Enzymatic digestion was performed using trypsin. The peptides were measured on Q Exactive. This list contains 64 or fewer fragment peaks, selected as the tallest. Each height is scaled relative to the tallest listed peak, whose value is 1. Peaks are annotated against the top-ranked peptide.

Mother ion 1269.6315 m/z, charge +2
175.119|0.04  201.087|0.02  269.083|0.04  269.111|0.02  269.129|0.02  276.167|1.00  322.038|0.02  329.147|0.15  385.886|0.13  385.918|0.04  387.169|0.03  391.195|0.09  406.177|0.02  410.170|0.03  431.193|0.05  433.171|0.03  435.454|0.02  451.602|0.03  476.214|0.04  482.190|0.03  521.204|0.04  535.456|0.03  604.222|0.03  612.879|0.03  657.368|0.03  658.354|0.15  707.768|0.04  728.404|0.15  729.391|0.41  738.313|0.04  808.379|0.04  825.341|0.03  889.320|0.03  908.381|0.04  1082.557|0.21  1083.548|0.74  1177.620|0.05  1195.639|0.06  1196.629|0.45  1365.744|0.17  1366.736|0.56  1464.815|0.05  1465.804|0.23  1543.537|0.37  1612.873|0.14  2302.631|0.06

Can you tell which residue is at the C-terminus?
Arginine (R).

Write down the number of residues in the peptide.
Residues: 24.

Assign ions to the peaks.
175.119 y(1) +R, 276.167 y(2) +T, 391.195 y(3) +N(deam), 658.354 y(6) +PGI, 729.391 y(7) +A, 1083.548 y(11), 1196.629 y(12) +L, 1366.736 y(14) +GI, 1465.804 y(15) +V, 1612.873 y(16) +F, 201.087 b(2) +AE, 329.147 b(3) +Q, 476.214 b(4) +F, 738.313 b(6) +FD, 825.341 b(7) +S, 908.381 b(8)-18, 410.170 int. FFD

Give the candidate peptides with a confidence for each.
AEQFFDSTFVGILPAADAPGIN(deam)TR [99%]

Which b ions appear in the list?
b2, b3, b4, b6 and b7.

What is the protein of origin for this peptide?
Copper resistance protein NlpE (FUT82_04505, A0AAE6IS49, Treponema phagedenis), residues 35 to 58; it is shared, with other genes numbering 1.